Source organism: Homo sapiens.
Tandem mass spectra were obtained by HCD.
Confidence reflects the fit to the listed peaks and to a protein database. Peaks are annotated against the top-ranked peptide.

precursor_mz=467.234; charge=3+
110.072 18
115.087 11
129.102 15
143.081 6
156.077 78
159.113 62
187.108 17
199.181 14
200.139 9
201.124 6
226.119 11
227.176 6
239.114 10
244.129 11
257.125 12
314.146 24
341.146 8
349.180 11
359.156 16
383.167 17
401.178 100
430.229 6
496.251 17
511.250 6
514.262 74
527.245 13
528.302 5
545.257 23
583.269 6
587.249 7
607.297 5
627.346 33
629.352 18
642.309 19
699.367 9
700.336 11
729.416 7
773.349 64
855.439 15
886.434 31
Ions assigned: 156.077 (y1 +H), 257.125 (y2 +T), 314.146 (y3 +G), 401.178 (y4 +S), 514.262 (y5 +L), 627.346 (y6 +L), 855.439 (y8 +PM), 607.297 (y11++ +DKD), 187.108 (b2 +SV), 430.229 (b4 +DK), 545.257 (b5 +D), 642.309 (b6 +P), 773.349 (b7 +M), 886.434 (b8 +L), 239.114 (y2-H2O), 383.167 (y4-H2O), 496.251 (y5-H2O), 527.245 (b5-H2O), 159.113 (a2), 199.181 (internal-LL-CO), 201.124 (internal-LS), 227.176 (internal-LL), 244.129 (internal-DK), 359.156 (internal-DKD), 110.072 (immonium H)
Peptide call: SVDKDPMLLSGTH, probability 0.99
Chemical formula: C59H98N16O21S | Calculated monoisotopic mass: 1398.6813 Da | Share of listed intensity explained: 83% | Bonds covered: 10 of 12 | Species: Homo sapiens | Order not fixed by the main ion series: S1-V2, D3-K4